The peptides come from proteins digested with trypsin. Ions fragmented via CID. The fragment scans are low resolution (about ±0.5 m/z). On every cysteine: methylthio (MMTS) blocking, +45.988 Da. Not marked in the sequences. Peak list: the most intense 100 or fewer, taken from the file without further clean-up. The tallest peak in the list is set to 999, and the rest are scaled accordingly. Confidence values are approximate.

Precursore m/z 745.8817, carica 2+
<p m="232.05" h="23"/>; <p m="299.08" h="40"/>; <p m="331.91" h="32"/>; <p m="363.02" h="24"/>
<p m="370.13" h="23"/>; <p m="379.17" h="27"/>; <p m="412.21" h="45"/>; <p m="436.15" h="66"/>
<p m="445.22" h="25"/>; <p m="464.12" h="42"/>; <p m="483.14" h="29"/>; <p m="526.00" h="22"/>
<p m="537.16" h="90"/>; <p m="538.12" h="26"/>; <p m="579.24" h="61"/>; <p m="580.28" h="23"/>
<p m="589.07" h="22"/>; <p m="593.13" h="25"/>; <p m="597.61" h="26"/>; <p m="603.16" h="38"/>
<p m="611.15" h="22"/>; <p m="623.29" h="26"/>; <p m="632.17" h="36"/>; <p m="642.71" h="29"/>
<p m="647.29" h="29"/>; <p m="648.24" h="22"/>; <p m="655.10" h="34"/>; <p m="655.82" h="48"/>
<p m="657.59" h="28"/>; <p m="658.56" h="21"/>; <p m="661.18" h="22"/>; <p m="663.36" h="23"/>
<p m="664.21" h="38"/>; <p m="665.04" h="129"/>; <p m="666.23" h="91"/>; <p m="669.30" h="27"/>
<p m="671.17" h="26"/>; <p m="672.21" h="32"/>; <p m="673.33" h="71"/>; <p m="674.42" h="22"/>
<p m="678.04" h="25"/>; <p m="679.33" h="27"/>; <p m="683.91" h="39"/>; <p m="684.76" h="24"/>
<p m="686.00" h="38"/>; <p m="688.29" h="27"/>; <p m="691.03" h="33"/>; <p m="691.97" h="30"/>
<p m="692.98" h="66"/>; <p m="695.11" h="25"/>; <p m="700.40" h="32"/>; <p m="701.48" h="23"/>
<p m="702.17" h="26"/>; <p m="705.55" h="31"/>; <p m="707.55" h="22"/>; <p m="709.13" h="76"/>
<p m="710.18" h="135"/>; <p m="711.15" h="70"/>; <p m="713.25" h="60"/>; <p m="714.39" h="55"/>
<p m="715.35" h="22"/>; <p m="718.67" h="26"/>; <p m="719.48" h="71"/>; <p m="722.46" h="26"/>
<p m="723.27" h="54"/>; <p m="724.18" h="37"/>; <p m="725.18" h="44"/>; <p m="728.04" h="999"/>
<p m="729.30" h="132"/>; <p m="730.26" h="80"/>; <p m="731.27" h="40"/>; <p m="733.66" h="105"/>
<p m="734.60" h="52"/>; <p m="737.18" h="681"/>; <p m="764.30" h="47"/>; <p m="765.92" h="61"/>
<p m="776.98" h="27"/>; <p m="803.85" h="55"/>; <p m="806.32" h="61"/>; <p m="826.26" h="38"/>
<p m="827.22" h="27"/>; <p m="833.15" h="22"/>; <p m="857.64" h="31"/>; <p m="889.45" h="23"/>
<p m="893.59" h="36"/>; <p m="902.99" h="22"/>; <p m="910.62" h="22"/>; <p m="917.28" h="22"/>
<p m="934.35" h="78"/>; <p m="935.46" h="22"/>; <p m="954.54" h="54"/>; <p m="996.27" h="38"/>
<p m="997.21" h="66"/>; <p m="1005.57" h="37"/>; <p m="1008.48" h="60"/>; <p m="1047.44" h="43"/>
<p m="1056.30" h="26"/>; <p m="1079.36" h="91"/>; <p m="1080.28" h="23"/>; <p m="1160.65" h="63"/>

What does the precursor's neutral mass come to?
First m/z − 1.00728, then × 2: 1489.749 Da.

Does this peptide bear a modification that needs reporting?
The answer is no.

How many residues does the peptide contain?
It contains 15 residues.

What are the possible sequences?
GGLAIADEVQTGFGR (0.99)

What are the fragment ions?
y(2) 232.05, y(3) 379.17, y(4) 436.15, y(5) 537.16, y(6) 665.04, y(7) 764.30, y(10) 1079.36, b(4) 299.08, b(5) 412.21, b(6) 483.14, b(9) 826.26, b(10) 954.54, precursor-H2O(2+) 737.18, y(5)+i 538.12, y(10)+i 1080.28

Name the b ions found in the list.
b4, b5, b6, b9 and b10.